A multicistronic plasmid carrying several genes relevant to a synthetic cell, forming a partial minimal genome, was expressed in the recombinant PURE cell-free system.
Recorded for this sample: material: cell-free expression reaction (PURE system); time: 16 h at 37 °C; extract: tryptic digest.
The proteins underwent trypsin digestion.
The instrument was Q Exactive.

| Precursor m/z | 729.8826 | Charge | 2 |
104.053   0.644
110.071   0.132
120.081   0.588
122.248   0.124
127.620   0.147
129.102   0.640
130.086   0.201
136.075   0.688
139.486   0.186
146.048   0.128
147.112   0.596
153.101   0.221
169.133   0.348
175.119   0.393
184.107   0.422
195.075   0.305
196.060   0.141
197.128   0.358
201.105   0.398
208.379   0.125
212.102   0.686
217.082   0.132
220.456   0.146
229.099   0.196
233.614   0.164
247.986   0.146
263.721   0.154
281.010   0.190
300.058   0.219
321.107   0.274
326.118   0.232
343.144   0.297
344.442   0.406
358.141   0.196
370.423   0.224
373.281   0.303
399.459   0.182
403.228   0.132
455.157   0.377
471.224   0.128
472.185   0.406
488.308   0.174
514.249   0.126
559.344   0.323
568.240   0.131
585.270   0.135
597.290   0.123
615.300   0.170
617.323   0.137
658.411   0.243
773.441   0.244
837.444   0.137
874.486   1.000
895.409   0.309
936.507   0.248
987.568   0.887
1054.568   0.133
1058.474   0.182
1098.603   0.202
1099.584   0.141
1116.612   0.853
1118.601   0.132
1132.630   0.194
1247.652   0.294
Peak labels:
874.486 y8
987.568 y9
1116.612 y10
212.102 b2
104.053 Imm-M
129.102 y1-18
147.112 y1
184.107 a2
472.185 b4
201.105 PM-28 internal
455.157 b4-17
559.344 y5
195.075 b2-17
373.281 y3
343.144 b3
1247.652 y11
773.441 y7
658.411 y6
326.118 b3-17
1098.603 y10-18
130.086 y1-17
229.099 PM internal
358.141 PME internal
488.308 y4
1099.584 y10-17
585.270 b5
217.082 TD internal
568.240 b5-17
471.224 PMEL internal
Proposed peptide: NPMELTDVADLLK (prob. 0.99)
Modifications: none | Formula: C63H107N15O22S | Mass error: +4.8 ppm | Intensity explained: 58% | Bond coverage: 10 of 12 | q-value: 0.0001